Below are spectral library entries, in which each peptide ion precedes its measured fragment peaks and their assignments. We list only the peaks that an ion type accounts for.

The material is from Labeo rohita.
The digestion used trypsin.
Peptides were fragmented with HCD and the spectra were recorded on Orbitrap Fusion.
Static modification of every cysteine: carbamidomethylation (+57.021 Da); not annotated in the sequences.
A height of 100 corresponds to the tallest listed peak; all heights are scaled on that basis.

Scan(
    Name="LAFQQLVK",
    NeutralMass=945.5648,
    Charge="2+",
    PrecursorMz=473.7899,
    MZ=np.array([101.070, 120.079, 129.101, 130.085, 147.111, 157.132, 185.126, 246.179, 359.260, 381.726, 404.188, 470.292, 487.319, 517.273, 588.308, 598.351, 615.377, 762.442, 833.476]),
    rel=np.array([13, 100, 26, 15, 32, 70, 39, 15, 14, 12, 21, 10, 19, 16, 10, 10, 22, 79, 54]),
    label=["immonium Q", "immonium F", "y1-18", "y1-17", "y1", "a2", "b2", "y2", "y3", "y6(2+)", "int FQQ", "y4-17", "y4", "int FQQL", "b5", "y5-17", "y5", "y6", "y7"]
)
Certainty: high